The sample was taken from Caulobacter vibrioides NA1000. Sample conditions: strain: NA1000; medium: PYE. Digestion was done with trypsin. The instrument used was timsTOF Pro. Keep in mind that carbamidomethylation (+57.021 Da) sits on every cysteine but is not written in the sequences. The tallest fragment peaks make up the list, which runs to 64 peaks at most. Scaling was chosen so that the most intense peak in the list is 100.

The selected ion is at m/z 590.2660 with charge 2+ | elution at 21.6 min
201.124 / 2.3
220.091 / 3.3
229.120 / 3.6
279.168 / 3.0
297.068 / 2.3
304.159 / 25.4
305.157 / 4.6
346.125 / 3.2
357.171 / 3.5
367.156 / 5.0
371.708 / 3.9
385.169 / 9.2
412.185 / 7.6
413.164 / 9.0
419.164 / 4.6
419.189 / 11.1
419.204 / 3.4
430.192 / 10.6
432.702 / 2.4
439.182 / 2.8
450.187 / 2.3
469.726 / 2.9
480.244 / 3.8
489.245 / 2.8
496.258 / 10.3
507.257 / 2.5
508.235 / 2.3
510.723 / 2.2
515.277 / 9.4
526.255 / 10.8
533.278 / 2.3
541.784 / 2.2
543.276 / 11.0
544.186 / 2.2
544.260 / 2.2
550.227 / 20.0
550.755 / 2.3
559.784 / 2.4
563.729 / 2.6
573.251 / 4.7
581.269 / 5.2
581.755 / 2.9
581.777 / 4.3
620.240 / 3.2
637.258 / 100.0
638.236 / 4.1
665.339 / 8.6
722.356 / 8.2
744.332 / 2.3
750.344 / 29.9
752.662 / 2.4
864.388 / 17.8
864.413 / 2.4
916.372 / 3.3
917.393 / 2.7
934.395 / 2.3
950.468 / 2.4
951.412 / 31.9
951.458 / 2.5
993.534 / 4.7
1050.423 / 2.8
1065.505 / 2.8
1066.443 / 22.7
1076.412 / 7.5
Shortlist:
  LDSNISMDER - almost certain, 99%
Modifications: none
Molecular formula: C46H78N14O20S
Calculated monoisotopic mass: 1178.5238 Da
Error: -5.3 ppm
Intensity explained: 68%
From protein: DNA helicase RecQ (CCNA_03578, A0A0H3CDG4)
Protein positions: 95-104
Organism: Caulobacter vibrioides
Peak assignments:
201.124 / 2.3 = a2
220.091 / 3.3 = none
229.120 / 3.6 = b2
279.168 / 3.0 = none
297.068 / 2.3 = none
304.159 / 25.4 = y2
305.157 / 4.6 = none
346.125 / 3.2 = none
357.171 / 3.5 = none
367.156 / 5.0 = y6-NH3++
371.708 / 3.9 = none
385.169 / 9.2 = none
412.185 / 7.6 = b4-H2O
413.164 / 9.0 = b4-NH3
419.164 / 4.6 = none
419.189 / 11.1 = y3
419.204 / 3.4 = none
430.192 / 10.6 = b4
432.702 / 2.4 = y7++
439.182 / 2.8 = none
450.187 / 2.3 = none
469.726 / 2.9 = none
480.244 / 3.8 = none
489.245 / 2.8 = none
496.258 / 10.3 = none
507.257 / 2.5 = none
508.235 / 2.3 = none
510.723 / 2.2 = none
515.277 / 9.4 = none
526.255 / 10.8 = b5-NH3
533.278 / 2.3 = none
541.784 / 2.2 = none
543.276 / 11.0 = b5
544.186 / 2.2 = none
544.260 / 2.2 = none
550.227 / 20.0 = y4
550.755 / 2.3 = none
559.784 / 2.4 = none
563.729 / 2.6 = none
573.251 / 4.7 = none
581.269 / 5.2 = prec-H2O++
581.755 / 2.9 = prec-NH3++
581.777 / 4.3 = none
620.240 / 3.2 = y5-NH3
637.258 / 100.0 = y5
638.236 / 4.1 = none
665.339 / 8.6 = none
722.356 / 8.2 = none
744.332 / 2.3 = b7-NH3
750.344 / 29.9 = y6
752.662 / 2.4 = none
864.388 / 17.8 = y7
864.413 / 2.4 = none
916.372 / 3.3 = none
917.393 / 2.7 = none
934.395 / 2.3 = y8-NH3
950.468 / 2.4 = none
951.412 / 31.9 = y8
951.458 / 2.5 = none
993.534 / 4.7 = none
1050.423 / 2.8 = none
1065.505 / 2.8 = none
1066.443 / 22.7 = y9
1076.412 / 7.5 = none
Likely also present: TEDLGGSQFAR/2 at m/z 590.78, with b3 346.125, b6 573.251, y6 665.339, y7 722.356, y9 950.468